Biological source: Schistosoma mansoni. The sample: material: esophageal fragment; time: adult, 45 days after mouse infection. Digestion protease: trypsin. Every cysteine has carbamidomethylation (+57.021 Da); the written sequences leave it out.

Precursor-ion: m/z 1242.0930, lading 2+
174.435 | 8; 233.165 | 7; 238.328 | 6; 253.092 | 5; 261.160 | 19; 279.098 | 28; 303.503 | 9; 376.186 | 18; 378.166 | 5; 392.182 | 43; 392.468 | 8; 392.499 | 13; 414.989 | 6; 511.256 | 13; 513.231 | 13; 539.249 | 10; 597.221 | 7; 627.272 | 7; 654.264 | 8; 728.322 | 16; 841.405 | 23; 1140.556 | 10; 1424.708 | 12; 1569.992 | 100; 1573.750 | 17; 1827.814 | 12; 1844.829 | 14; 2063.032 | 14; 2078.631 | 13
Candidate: YDLFVGSQATNFGEILTNHDEL
How sure: highly likely
Intensity explained: 43%
Bond coverage: 9 of 21
Source protein: Reticulocalbin-3 (G4V611)
Protein's organism: Schistosoma mansoni
Matched peaks:
279.098  b2
376.186  int. DLF
392.182  b3
511.256  a4
513.231  y4
539.249  b4
627.272  y5
728.322  y6
841.405  y7
1140.556  y10
1573.750  y14